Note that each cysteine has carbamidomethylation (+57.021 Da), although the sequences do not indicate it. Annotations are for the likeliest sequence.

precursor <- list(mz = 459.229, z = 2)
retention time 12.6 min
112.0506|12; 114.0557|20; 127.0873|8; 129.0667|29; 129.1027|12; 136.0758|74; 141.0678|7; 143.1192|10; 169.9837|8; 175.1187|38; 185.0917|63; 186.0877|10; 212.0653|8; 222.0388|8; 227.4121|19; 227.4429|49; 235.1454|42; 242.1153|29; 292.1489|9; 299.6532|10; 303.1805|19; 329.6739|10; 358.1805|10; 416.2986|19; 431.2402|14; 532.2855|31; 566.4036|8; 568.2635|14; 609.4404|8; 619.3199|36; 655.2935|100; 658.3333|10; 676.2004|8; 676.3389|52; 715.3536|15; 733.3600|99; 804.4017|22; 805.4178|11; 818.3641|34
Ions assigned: 175.1187: y(1); 303.1805: y(2); 431.2402: y(3); 532.2855: y(4); 619.3199: y(5); 676.3389: y(6); 733.3600: y(7); 804.4017: y(8); 114.0557: b(1); 185.0917: b(2); 242.1153: b(3); 658.3333: y(6)-18; 329.6739: y(6)-18^2+; 715.3536: y(7)-18; 358.1805: y(7)-18^2+; 129.0667: int. AG; 186.0877: int. AGG
Proposed peptide: [Acetyl]-AAGGSTQQR (prob. 99%)
PTMs: acetylation on the N-terminus | Molecular formula: C35H60N14O15 | Theoretical neutral mass: 916.4363 Da | Explained intensity: 51% | Source protein: Kinesin-like protein KIF22 (KIF22, Q14807) | Residues: 2-10 | Taxon: Homo sapiens | Neutral mass: 916.443 Da | Order not fixed by the main ion series: none

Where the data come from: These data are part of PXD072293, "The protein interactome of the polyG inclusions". Derived from Homo sapiens. The sample: strain: HEK293T; material: cells; genotype: nuclear polyG-EGFP overexpression; treatment: transfection with polyG-EGFP plasmid; time: 48 hours post transfection; extract: purified sarcosyl-insoluble inclusion fraction. The enzyme used for digestion was trypsin. The measurements used timsTOF Pro as the mass spectrometer and HCD for fragmentation.